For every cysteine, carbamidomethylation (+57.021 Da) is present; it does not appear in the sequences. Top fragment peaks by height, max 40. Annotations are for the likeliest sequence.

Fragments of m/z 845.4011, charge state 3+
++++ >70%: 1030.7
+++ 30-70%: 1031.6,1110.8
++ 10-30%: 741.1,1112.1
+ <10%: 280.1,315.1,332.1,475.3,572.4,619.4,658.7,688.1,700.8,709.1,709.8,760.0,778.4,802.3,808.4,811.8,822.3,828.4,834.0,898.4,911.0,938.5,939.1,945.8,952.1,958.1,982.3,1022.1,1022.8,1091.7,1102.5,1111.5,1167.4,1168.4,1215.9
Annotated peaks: 315.1 b3; 475.3 b4; 741.1 y19 3+; 760.0 y12 2+; 778.4 y20 3+; 1030.7 y18 2+; 1110.8 y19 2+; 1111.5 b11-H2O; 1167.4 y20 2+
Candidates, best first:
1) NSLCPSGSNVISNLFKEDCHQK (good, 90%)
Elemental formula: C105H168N32O37S2
Share of listed intensity explained: 59%
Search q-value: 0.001
Observed mass: 2533.181 Da
Order not fixed by the main ion series: N1-S2, P5-V10, I11-K22

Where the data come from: Sample from Canis lupus familiaris. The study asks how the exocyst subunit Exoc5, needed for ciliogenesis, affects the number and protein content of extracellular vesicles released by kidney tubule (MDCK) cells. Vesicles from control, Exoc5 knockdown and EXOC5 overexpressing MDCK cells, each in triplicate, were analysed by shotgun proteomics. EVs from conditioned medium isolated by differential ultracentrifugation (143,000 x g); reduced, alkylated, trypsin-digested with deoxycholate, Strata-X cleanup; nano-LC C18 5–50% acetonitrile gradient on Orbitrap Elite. Digested with trypsin. Source instrument: LTQ Orbitrap Elite. Expect fragment mass errors of up to 0.5 m/z.